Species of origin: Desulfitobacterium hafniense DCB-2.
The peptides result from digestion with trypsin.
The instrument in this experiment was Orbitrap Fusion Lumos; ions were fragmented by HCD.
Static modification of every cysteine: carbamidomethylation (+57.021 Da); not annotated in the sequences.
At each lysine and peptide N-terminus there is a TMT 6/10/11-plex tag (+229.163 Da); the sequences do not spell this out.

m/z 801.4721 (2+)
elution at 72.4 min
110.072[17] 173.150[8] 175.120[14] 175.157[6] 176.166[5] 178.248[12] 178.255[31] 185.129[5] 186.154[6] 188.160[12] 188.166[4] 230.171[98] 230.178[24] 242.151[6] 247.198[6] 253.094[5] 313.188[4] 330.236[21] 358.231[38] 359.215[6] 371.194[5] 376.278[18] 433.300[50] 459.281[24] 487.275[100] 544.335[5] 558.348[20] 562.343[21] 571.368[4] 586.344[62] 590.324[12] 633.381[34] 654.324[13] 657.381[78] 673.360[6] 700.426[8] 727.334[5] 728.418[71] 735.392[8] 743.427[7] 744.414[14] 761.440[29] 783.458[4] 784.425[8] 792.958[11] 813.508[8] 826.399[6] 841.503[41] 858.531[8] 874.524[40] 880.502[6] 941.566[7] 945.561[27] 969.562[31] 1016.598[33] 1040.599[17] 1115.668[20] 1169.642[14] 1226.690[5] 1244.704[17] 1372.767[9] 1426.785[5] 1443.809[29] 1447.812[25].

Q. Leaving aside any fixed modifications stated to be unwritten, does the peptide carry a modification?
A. No modification to report.

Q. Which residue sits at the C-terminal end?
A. Lysine, symbol K.

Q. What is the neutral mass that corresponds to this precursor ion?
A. 1600.930 Da, i.e. (m/z − 1.00728) × 2.

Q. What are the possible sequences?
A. QEVAALQAEGK [firm]

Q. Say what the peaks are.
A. 487.275 b2, 230.171 tag ion, 657.381 b4, 728.418 b5, 586.344 b3, 433.300 y2, 841.503 b6, 874.524 y6, 358.231 b1, 633.381 y4, 1016.598 y8, 969.562 b7, 761.440 y5, 945.561 y7, 459.281 a2, 562.343 y3, 330.236 a1, 1115.668 y9, 558.348 a3, 376.278 y1, 1040.599 b8, 1244.704 y10, 744.414 y5-NH3, 1169.642 b9, 792.958 precursor-NH3²⁺, 813.508 a6, 700.426 a5, 743.427 y5-H2O, 941.566 a7, 242.151 internal-LQ, 1226.690 y10-H2O, 371.194 internal-EVAA, 185.129 internal-AL, 544.335 y3-H2O, 313.188 internal-ALQ

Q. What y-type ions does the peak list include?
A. y1, y2, y3, y4, y5, y6, y7, y8, y9 and y10.